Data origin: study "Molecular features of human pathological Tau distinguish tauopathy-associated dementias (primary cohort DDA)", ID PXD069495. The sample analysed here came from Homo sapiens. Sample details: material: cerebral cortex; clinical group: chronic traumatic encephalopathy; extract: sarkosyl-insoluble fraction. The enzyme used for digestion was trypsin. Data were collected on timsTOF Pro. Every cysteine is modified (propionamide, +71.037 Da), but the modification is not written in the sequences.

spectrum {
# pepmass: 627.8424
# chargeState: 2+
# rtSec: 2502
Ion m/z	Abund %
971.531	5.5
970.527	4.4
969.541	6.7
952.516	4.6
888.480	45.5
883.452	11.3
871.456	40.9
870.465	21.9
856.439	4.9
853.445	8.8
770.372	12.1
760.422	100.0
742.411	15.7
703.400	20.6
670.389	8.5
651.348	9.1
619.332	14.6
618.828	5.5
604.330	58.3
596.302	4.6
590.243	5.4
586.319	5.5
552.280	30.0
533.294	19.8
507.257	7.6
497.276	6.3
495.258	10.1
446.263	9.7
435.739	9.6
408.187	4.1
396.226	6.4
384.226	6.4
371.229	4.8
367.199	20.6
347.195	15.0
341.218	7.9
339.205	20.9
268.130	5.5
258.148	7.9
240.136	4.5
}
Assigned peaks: 347.20 y3; 446.26 y4; 533.29 y5; 604.33 y6; 703.40 y7; 760.42 y8; 888.48 y9; 268.13 b3; 367.20 b4; 495.26 b5; 552.28 b6; 651.35 b7; 258.15 y2-H2O; 586.32 y6-H2O; 742.41 y8-H2O; 870.47 y9-H2O; 871.46 y9-NH3; 435.74 y9-H2O^2; 969.54 y10-H2O; 970.53 y10-NH3; 240.14 a3; 339.21 a4; 619.33 parent-NH3^2; 384.23 internal GVVQ
Possible identities:
1. [Glu->pyro-Glu]-EGVVQGVASVAEK	0.75